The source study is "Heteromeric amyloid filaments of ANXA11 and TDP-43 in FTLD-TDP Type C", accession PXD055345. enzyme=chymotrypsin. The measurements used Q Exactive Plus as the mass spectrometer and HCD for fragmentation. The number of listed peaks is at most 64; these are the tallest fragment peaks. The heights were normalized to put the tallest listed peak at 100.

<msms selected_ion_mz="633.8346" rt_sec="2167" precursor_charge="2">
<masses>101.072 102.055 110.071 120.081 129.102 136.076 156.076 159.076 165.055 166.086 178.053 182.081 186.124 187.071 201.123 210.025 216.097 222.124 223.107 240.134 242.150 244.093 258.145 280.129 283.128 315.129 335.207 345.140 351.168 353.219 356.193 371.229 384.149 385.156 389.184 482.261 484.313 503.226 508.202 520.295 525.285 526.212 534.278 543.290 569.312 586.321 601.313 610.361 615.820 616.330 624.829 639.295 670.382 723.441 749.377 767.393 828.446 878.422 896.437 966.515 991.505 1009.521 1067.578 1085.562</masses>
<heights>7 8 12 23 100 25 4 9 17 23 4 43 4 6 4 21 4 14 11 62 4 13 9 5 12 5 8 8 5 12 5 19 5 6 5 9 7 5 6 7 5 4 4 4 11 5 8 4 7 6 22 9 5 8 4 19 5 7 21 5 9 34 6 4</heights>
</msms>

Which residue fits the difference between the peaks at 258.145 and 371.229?
That is a gap of 113.084, so it matches leucine or isoleucine (L/I) (residue mass 113.084).

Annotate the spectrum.
a1 102.055
immonium Y 136.076
int GT 159.076
y1 182.081
int GE 187.071
b2-H2O 240.134
int GEG 244.093
b2 258.145
y2 283.128
int GEGT 345.140
b3-H2O 353.219
b3 371.229
b4-H2O 482.261
int LEKI 484.313
y5-H2O 508.202
y5 526.212
b10++ 543.290
y10++ 569.312
b5-H2O 610.361
precursor-H2O++ 624.829
y6 639.295
b6-H2O 723.441
y7-H2O 749.377
y7 767.393
y8-H2O 878.422
y8 896.437
b9-H2O 966.515
y9-H2O 991.505
y9 1009.521
b10-H2O 1067.578

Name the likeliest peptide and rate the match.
{"EKLEKIGEGTY": "99%"}